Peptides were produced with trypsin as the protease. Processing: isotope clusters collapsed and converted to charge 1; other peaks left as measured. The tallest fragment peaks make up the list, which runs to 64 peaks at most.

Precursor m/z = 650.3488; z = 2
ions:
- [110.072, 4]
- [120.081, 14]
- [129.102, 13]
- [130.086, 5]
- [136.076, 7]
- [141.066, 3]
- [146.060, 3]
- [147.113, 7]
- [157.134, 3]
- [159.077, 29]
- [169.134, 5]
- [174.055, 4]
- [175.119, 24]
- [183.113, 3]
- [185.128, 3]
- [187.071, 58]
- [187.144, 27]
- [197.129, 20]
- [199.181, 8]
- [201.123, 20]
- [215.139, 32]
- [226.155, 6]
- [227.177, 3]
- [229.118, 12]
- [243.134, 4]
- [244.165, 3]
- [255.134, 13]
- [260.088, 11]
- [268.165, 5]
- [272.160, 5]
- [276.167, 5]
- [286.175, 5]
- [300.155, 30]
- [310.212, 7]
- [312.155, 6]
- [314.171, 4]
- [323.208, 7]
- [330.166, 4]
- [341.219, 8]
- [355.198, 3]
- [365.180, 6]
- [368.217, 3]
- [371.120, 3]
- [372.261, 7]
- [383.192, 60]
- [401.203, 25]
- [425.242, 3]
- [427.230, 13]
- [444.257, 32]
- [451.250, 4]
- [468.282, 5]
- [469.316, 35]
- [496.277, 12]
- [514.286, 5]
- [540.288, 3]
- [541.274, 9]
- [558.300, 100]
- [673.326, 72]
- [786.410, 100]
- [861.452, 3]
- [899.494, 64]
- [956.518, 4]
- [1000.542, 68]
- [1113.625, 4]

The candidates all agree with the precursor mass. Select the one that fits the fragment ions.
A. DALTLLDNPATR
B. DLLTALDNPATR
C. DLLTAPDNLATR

Option A: DALTLLDNPATR. Matched b and y ions: 13 for A, 8 for B and 5 for C.

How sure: 99%
Fragment ions: 175.119 y1, 276.167 y2, 444.257 y4, 558.300 y5, 673.326 y6, 786.410 y7, 899.494 y8, 1000.542 y9, 1113.625 y10, 187.071 b2, 300.155 b3, 401.203 b4, 514.286 b5, 427.230 y4-NH3, 540.288 y5-H2O, 541.274 y5-NH3, 383.192 b4-H2O, 496.277 b5-H2O, 159.077 a2, 272.160 a3, 157.134 int AL-CO, 185.128 int AL, 187.144 int LT-CO, 197.129 int LT-H2O, 199.181 int LL-CO, 201.123 int LD-CO, 215.139 int LT, 227.177 int LL, 229.118 int LD, 268.165 int ALT-H2O, 286.175 int ALT